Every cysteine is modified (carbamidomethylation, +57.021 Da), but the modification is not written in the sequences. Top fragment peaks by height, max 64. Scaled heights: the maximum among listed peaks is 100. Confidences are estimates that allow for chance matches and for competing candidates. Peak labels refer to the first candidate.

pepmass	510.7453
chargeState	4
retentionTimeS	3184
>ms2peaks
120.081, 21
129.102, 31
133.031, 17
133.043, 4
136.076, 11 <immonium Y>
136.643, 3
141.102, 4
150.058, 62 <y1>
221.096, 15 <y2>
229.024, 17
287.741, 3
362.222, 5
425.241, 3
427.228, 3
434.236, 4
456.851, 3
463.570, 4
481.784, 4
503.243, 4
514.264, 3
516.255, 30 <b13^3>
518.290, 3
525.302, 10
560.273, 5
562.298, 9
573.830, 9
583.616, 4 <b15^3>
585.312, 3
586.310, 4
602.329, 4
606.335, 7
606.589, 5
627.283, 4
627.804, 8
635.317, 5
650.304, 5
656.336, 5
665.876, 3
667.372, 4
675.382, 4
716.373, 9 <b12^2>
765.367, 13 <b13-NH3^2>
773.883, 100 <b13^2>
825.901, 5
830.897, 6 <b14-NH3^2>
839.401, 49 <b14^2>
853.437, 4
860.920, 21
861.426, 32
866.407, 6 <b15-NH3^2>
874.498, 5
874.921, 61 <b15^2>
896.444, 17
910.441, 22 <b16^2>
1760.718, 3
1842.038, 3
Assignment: KARLAEQAERYDDMAAAM, good
Modifications: none
Monoisotopic mass: 2038.9564 Da
Explained intensity: 55%
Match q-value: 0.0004

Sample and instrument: Organism(s): Homo sapiens. Recorded for this sample: material: frontal cortex; clinical group: Alzheimer's disease. The sample was digested using Lys-N. Spectra from Orbitrap Eclipse, fragmentation method HCD.